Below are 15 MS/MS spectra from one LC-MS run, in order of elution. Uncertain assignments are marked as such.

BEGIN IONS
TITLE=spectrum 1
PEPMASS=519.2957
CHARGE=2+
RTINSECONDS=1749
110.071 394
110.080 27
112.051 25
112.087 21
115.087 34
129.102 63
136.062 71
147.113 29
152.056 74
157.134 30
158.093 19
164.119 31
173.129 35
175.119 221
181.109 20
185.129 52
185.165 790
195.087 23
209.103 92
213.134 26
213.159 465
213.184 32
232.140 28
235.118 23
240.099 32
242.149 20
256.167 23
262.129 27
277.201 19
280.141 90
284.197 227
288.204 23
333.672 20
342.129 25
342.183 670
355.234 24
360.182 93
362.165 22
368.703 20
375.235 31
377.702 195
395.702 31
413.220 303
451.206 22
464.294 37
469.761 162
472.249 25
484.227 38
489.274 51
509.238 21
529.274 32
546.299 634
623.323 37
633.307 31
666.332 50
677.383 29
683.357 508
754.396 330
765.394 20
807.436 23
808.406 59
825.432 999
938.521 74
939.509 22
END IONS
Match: VIAAHGNSIR
P(correct): 0.99
Modifications: none
Assignments: 110.071 Imm-H, 112.087 Imm-R-NH3, 157.134 internal-IA-CO, 158.093 y1-NH3, 175.119 y1, 181.109 internal-AH-CO, 185.129 internal-IA, 185.165 a2, 195.087 internal-HG, 209.103 internal-AH, 213.159 b2, 256.167 internal-IAA, 280.141 internal-AAH, 284.197 b3, 288.204 y2, 333.672 y6-NH3²⁺, 342.183 y6²⁺, 355.234 b4, 375.235 y3, 377.702 y7²⁺, 413.220 y8²⁺, 469.761 y9²⁺, 472.249 y4-NH3, 489.274 y4, 529.274 y5-NH3, 546.299 y5, 666.332 y6-NH3, 683.357 y6, 754.396 y7, 808.406 y8-NH3, 825.432 y8, 938.521 y9

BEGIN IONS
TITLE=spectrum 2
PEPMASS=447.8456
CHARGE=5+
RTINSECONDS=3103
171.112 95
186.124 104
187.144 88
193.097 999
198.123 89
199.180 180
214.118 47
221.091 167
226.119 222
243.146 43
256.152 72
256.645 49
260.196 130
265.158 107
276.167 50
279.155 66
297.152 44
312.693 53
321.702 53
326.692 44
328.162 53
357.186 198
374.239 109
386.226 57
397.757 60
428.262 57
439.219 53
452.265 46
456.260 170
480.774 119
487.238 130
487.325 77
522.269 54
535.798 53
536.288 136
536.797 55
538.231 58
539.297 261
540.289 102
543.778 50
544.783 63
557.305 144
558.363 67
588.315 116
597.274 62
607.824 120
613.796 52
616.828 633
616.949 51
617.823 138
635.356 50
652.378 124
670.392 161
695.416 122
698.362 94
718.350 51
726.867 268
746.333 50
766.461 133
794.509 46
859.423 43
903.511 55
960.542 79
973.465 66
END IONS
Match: [Carbamidomethyl]-GKNVTIIGYGSQGHAHALNLK
P(correct): 0.45
Other possibilities: GK[Carbamidomethyl]NVTIIGYGSQGHAHALNLK 0.25
Assignments under the best match: 171.112 internal-IG, 186.124 internal-NV-CO, 193.097 internal-GY-CO, 214.118 internal-NV, 221.091 internal-GY, 226.119 b2-NH3, 243.146 b2, 256.152 y7³⁺, 260.196 y2, 279.155 b5²⁺, 326.692 b6-H2O²⁺, 357.186 b3, 374.239 y3, 428.262 a4, 452.265 y8²⁺, 456.260 b4, 480.774 y9²⁺, 487.325 y4, 536.288 y10-NH3²⁺, 539.297 b5-H2O, 557.305 b5, 558.363 y5, 588.315 y11²⁺, 607.824 y12-H2O²⁺, 616.828 y12²⁺, 652.378 b6-H2O, 670.392 b6, 695.416 y6, 698.362 y13²⁺, 718.350 y14-NH3²⁺, 726.867 y14²⁺, 766.461 y7, 903.511 y8, 960.542 y9

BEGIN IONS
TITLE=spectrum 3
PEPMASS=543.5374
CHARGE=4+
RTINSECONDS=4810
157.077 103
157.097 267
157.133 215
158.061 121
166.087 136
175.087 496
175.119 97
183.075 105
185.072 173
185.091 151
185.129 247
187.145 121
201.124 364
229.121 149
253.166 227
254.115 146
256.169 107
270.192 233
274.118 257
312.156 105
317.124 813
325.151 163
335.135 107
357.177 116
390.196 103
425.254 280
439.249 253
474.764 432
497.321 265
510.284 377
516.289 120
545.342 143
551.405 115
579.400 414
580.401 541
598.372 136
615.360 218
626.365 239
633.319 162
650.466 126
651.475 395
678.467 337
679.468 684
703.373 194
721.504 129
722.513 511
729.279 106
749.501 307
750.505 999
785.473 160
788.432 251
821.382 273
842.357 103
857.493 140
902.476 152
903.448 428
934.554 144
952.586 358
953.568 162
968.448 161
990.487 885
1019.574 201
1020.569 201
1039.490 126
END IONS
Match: RIINEPT[Dehydrated]AAALAFGMDKNEK
P(correct): 0.85
Modifications: dehydration on T7
Assignments: 253.166 b2-NH3, 270.192 b2, 357.177 internal-INE, 390.196 y3, 439.249 b8²⁺, 474.764 b9²⁺, 497.321 b4, 510.284 b10²⁺, 626.365 b5, 633.319 y5, 788.432 b7-H2O, 821.382 y7, 968.448 y8, 1019.574 b10, 1020.569 b10+i, 1039.490 y9

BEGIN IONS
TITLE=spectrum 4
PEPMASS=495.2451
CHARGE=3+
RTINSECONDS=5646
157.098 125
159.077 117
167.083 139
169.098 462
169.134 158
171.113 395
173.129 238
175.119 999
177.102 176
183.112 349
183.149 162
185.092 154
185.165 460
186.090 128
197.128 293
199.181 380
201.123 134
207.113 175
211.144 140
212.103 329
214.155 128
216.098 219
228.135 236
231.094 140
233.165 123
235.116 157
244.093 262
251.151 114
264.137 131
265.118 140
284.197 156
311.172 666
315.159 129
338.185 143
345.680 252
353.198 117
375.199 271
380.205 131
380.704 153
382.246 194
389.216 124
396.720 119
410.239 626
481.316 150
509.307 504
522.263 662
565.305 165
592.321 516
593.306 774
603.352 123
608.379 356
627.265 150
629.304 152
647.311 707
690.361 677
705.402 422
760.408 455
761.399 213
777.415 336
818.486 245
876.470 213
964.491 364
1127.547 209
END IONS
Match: LNEYGFLET[Dehydrated]PYR
P(correct): 0.65
Other possibilities: LNEYGFLE[Dehydrated]TPYR 0.25
Assignments under the best match: 175.119 y1, 228.135 b2, 315.159 y5-H2O²⁺, 338.185 y2, 380.704 y6²⁺, 629.304 y5-H2O, 647.311 y5, 760.408 y6, 964.491 y8, 1127.547 y9

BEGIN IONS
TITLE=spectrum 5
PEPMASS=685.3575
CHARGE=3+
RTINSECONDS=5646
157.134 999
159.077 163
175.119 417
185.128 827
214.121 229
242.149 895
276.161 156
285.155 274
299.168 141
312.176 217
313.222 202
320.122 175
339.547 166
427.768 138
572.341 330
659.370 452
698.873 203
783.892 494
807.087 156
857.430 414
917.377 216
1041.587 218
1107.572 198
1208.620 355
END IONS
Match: ALGVFGDSVTT[Dehydrated]DHISPAGSIK
P(correct): 0.20
Other possibilities: ALGVFGDSVTTD[Dehydrated]HISPAGSIK 0.15
Assignments under the best match: 157.134 a2, 185.128 b2, 242.149 b3, 320.122 internal-FGD, 572.341 y6, 659.370 y7, 783.892 y16²⁺, 857.430 y17²⁺, 1107.572 y11, 1208.620 y12

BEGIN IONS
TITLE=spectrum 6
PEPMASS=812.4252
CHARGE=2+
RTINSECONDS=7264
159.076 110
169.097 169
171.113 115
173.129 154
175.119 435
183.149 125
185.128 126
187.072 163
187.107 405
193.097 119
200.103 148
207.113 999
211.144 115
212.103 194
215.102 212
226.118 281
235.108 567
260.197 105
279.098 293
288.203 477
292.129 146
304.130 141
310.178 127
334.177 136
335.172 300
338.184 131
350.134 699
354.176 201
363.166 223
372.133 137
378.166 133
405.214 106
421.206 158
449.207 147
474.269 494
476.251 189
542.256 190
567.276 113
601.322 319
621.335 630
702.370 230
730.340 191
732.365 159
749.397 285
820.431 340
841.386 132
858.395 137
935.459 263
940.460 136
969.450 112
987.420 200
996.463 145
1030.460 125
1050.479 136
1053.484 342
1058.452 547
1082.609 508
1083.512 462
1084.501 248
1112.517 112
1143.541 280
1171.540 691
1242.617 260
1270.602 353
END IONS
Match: LGPNC[Carbamidomethyl]PGLITPDEIK
P(correct): 0.80
Assignments: 171.113 b2, 260.197 y2, 601.322 y5, 702.370 y6, 1082.609 y10

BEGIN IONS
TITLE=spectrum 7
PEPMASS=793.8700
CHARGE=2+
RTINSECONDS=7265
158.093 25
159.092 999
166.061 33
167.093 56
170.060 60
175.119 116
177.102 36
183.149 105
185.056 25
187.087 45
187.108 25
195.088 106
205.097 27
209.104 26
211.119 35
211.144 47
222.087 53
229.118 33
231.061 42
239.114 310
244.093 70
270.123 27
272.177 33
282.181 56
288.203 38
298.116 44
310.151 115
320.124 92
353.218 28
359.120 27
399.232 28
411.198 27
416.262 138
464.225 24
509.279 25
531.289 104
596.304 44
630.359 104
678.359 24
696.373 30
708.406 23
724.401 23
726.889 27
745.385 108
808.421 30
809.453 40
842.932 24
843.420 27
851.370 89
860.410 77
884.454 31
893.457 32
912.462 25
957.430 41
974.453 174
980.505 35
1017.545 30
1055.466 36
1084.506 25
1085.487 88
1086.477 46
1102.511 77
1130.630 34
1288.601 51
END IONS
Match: no confident match

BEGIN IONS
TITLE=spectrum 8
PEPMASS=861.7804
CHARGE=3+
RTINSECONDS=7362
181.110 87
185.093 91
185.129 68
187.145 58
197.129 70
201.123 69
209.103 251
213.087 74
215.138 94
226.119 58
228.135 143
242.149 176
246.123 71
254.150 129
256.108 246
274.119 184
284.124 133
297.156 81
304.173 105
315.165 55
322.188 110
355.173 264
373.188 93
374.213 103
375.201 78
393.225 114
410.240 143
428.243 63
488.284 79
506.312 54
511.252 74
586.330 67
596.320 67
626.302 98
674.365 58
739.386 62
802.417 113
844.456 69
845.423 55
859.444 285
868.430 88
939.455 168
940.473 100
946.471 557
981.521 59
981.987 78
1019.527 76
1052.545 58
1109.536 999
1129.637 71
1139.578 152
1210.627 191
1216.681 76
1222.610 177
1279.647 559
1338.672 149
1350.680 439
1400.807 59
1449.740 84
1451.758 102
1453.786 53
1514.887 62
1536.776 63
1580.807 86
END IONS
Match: LTGFTTPDAVQLQASLAELHDAGAR isolated at M+1
P(correct): 0.99
Modifications: none
Assignments: 187.145 a2, 197.129 b2-H2O, 215.138 b2, 254.150 b3-H2O, 374.213 y4, 626.302 y6, 739.386 y7, 868.430 y8, 939.455 y9, 981.521 y19²⁺, 1052.545 y10, 1139.578 y11, 1210.627 y12, 1338.672 y13, 1451.758 y14

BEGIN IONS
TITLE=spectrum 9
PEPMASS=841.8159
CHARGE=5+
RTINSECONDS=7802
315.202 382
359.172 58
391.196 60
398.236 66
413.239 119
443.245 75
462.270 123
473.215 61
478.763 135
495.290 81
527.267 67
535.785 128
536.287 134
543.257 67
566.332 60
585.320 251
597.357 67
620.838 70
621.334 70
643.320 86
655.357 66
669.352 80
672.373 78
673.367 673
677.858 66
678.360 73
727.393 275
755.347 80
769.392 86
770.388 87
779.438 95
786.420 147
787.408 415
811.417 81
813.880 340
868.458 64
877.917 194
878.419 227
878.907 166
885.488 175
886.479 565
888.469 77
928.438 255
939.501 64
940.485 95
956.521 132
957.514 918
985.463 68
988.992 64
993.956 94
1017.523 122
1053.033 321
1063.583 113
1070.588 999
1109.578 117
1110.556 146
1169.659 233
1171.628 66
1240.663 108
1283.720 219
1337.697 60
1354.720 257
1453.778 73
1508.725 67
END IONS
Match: VLEAIAPEKDVDGFHVANAGALMTGAPLFRPC[Carbamidomethyl]TPYGC[Carbamidomethyl]MK isolated at M+1
P(correct): 0.90
Modifications: carbamidomethylation on C32 and carbamidomethylation on C37
Assignments: 413.239 b4, 597.357 b6, 669.352 b13²⁺, 811.417 b15²⁺, 813.880 y13²⁺, 877.917 y15²⁺, 878.419 y15²⁺+i, 928.438 y16²⁺, 988.992 b19²⁺, 993.956 y17²⁺, 1017.523 b20²⁺, 1053.033 b21²⁺, 1109.578 b22²⁺, 1337.697 b13

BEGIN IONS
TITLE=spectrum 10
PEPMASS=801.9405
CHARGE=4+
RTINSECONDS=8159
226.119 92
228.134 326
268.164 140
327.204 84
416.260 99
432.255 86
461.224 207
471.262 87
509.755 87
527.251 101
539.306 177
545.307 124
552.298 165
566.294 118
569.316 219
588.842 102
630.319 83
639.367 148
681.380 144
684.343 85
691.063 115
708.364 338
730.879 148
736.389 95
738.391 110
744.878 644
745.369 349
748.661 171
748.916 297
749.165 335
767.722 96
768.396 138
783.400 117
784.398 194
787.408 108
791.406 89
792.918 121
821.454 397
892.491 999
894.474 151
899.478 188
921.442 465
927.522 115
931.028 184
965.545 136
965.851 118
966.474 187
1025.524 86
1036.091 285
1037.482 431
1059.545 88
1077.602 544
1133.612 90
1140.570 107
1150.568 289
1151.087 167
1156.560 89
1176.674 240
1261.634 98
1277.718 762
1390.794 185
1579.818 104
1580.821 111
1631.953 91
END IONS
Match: VNPNGSGISLGHPIGATGALITVK[Carboxymethyl]ALYELQR
P(correct): 0.35
Assignments: 268.164 internal-PIG, 416.260 y3, 545.307 y4, 708.364 y5, 736.389 b16²⁺, 748.661 y29⁴⁺, 748.916 y29⁴⁺+i, 749.165 y29⁴⁺+2i, 821.454 y6, 892.491 y7, 927.522 y27³⁺, 965.545 y28³⁺, 1133.612 y21²⁺, 1390.794 y27²⁺

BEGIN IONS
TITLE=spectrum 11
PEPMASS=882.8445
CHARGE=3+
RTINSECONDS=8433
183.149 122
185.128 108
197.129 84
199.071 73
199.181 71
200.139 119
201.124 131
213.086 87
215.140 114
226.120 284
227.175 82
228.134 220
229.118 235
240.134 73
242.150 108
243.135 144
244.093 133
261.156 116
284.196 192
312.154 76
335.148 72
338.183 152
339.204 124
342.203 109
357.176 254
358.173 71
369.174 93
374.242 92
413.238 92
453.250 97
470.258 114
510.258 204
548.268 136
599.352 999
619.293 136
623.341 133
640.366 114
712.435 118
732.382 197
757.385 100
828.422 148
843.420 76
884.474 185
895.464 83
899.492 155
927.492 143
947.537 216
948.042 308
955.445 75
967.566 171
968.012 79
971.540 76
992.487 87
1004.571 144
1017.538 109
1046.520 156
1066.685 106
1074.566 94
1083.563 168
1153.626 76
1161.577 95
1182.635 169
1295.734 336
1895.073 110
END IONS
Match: unassigned

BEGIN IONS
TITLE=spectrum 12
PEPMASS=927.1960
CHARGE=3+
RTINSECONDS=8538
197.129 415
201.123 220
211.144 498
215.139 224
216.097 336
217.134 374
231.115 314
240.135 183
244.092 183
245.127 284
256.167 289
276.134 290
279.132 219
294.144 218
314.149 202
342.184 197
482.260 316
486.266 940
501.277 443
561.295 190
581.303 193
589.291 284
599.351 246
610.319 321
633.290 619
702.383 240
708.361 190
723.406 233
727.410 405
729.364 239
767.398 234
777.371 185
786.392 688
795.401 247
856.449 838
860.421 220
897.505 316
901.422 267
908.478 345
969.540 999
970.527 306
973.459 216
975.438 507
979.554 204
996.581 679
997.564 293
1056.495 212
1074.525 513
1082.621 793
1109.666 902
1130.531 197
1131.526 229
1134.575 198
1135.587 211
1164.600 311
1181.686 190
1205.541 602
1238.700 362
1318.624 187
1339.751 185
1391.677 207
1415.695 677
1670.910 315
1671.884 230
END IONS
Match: ALAIQSK[Carbamidomethyl]QVLPFSTGVILEQLPVDR
P(correct): 0.70
Assignments: 256.167 b3, 486.266 y4, 599.351 y5, 727.410 y6, 856.449 y7, 897.505 b8, 969.540 y8, 979.554 b9-NH3, 996.581 b9, 997.564 y18-NH3²⁺, 1082.621 y9, 1109.666 b10, 1181.686 y10, 1238.700 y11, 1339.751 y12, 1670.910 y15

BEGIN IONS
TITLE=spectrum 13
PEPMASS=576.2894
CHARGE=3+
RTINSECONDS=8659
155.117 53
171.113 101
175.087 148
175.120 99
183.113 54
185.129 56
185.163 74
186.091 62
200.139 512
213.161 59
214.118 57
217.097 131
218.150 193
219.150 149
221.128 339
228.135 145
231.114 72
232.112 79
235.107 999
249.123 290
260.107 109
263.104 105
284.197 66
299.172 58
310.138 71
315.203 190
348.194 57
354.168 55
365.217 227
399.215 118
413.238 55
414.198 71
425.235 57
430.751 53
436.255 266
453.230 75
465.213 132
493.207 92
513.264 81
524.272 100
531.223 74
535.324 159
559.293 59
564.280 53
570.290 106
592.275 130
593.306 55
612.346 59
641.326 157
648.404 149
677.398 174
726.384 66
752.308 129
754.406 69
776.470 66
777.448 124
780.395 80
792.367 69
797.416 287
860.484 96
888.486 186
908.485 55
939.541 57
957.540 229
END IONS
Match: DFTFVC[Carbamidomethyl]PT[Dehydrated]EIVAFAK
P(correct): 0.85
Modifications: carbamidomethylation on C6 and dehydration on T8
Assignments: 171.113 internal-VA, 183.113 y3²⁺, 185.163 internal-IV-CO, 200.139 y2-H2O, 213.161 internal-IV, 218.150 y2, 221.128 internal-FT-CO, 231.114 internal-FT-H2O, 232.112 internal-VC[Carbamidomethyl]-CO, 235.107 a2, 249.123 internal-FT, 260.107 internal-VC[Carbamidomethyl], 263.104 b2, 284.197 internal-IVA, 310.138 internal-PT[Dehydrated]E, 348.194 y3-NH3, 365.217 y3, 413.238 internal-EIVA, 430.751 y8²⁺, 436.255 y4, 493.207 b4-H2O, 535.324 y5, 559.293 y10²⁺, 570.290 precursor-H2O³⁺, 592.275 b5-H2O, 648.404 y6, 752.308 b6-H2O, 777.448 y7, 797.416 y14-H2O²⁺, 860.484 y8, 939.541 y9-H2O, 957.540 y9

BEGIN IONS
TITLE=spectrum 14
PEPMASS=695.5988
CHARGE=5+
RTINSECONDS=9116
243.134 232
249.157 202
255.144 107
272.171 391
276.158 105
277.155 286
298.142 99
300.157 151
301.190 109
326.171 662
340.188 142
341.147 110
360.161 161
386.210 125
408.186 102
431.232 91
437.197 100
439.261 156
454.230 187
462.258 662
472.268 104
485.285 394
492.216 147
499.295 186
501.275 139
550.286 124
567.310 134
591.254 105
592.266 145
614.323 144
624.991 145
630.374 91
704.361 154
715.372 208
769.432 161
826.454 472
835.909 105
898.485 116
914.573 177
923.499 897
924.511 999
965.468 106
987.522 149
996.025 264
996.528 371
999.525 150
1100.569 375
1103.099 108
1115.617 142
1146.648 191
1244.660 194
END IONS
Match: IYVKPLLSLIETLPVK[Carbamidomethyl]GMAHITGGGLTENVPR
P(correct): 0.20
Other possibilities: IYVKPLLSLIETLPVKGMAH[Carbamidomethyl]ITGGGLTENVPR 0.20
Assignments under the best match: 249.157 a2, 255.144 y2-NH3, 272.171 y2, 277.155 b2, 301.190 b5²⁺, 485.285 y4, 614.323 y5, 715.372 y6, 914.573 b8, 987.522 y19-NH3²⁺, 996.025 y19²⁺, 996.528 y19²⁺+i, 999.525 y10, 1100.569 y11, 1103.099 y21²⁺

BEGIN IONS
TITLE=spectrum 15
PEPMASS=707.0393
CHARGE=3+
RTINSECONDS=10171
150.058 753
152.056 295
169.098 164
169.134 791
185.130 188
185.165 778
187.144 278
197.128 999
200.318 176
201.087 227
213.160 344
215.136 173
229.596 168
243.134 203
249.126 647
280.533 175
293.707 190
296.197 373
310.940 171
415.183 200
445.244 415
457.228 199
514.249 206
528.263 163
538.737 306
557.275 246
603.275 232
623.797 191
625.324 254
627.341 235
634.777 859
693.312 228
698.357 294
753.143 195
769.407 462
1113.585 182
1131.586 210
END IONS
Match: LVDEAVAAAETIAGYSLPVVM
P(correct): 0.90
Modifications: none
Assignments: 150.058 y1, 185.165 a2, 213.160 b2, 249.126 y2, 296.197 internal-PVV, 415.183 internal-VDEA, 445.244 y4, 457.228 b4, 528.263 b5, 627.341 b6, 769.407 b8

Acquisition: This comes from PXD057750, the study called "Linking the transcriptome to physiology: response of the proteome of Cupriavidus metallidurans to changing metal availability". Origin (species): Cupriavidus metallidurans CH34. Conditions of this sample: medium: Tris-buffered mineral salt medium with sodium gluconate. enzyme=trypsin. Measured on Orbitrap Exploris 480 (HCD).